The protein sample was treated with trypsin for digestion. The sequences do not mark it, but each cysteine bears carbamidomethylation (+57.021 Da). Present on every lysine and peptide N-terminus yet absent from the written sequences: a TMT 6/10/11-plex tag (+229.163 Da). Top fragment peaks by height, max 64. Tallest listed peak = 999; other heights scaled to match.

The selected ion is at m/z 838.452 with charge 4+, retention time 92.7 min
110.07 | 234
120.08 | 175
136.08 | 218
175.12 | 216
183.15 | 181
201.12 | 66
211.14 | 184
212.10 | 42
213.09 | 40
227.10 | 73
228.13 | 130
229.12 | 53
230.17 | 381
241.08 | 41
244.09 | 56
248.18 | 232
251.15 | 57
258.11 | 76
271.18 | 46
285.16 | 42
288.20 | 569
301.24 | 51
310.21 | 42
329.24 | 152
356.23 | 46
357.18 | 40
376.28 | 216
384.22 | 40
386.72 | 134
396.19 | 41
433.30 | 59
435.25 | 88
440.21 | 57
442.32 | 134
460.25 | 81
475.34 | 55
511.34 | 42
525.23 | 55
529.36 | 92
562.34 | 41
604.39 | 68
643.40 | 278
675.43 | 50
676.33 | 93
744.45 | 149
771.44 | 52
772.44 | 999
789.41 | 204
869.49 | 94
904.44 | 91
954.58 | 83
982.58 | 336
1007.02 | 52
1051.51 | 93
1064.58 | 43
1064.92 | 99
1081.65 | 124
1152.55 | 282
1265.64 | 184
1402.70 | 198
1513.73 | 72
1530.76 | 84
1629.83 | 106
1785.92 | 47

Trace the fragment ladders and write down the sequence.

Precursor: m/z 838.452; charge: 4+; neutral mass: 3349.779 Da.

The y series is read from the C-terminus and starts from water plus a proton (19.018):
y1 175.12: +156.10 = R
y2 288.20: +113.08 = L/I
y4 460.25: +172.05 = a gap, perhaps D + G
y6 676.33: +216.08 = a gap, perhaps D + T, or E + S
y7 789.41: +113.08 = L/I
y8 904.44: +115.03 = D
y9 1051.51: +147.07 = F
y10 1152.55: +101.04 = T
y11 1265.64: +113.09 = L/I
y12 1402.70: +137.06 = H
y13 1530.76: +128.06 = Q
y14 1629.83: +99.07 = V
y 1785.92: +156.09 = a gap, perhaps R, or G + V
End of the y ladder to MH+: 1564.87 = an unread stretch

For the b series, read from the N-terminus and start from a proton (1.007):
b1 329.24: +328.23 = V with the terminal +229.16
b2 442.32: +113.08 = L/I
b3 529.36: +87.04 = S
b4 643.40: +114.04 = N
b5 772.44: +129.04 = E
b6 869.49: +97.05 = P
b7 982.58: +113.09 = L/I
b8 1081.65: +99.07 = V

Joining the ladders at b 1081.65 and y 1785.92: 484.22 = an unread stretch

Result: VLSNEPLV[gap 484.22][gap 156.09]VQHLTFDL[gap 216.08][gap 172.05]LR, incomplete where a mass is shown. Any L could be I.

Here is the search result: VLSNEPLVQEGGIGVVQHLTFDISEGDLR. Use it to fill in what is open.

QEGGI weighs 484.228, for the gap of 484.22.
GV weighs 156.090, for the gap of 156.09.
SE weighs 216.075, for the gap of 216.08.
GD weighs 172.048, for the gap of 172.05.
Peptide mass: 3349.772 Da (calculated).

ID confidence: firm, 99%
Peaks accounted for:
| m/z | ion |
|---|---|
| 110.07 | imm H |
| 120.08 | imm F |
| 175.12 | y1 |
| 183.15 | int PL-28 |
| 201.12 | int LS |
| 211.14 | int PL |
| 227.10 | int EP |
| 228.13 | int VQ |
| 229.12 | int DI |
| 230.17 | cleaved tag |
| 244.09 | int NE |
| 251.15 | int HL |
| 258.11 | int QE |
| 271.18 | y2-17 |
| 285.16 | int GGIG |
| 288.20 | y2 |
| 301.24 | a1 |
| 310.21 | int PLV |
| 329.24 | b1 |
| 357.18 | int VQE |
| 384.22 | int GVVQ |
| 442.32 | b2 |
| 460.25 | y4 |
| 511.34 | b3-18 |
| 529.36 | b3 |
| 643.40 | b4 |
| 676.33 | y6 |
| 744.45 | a5 |
| 772.44 | b5 |
| 789.41 | y7 |
| 869.49 | b6 |
| 904.44 | y8 |
| 954.58 | a7 |
| 982.58 | b7 |
| 1007.02 | y19(2+) |
| 1051.51 | y9 |
| 1081.65 | b8 |
| 1152.55 | y10 |
| 1265.64 | y11 |
| 1402.70 | y12 |
| 1513.73 | y13-17 |
| 1530.76 | y13 |
| 1629.83 | y14 |
| 1785.92 | y16 |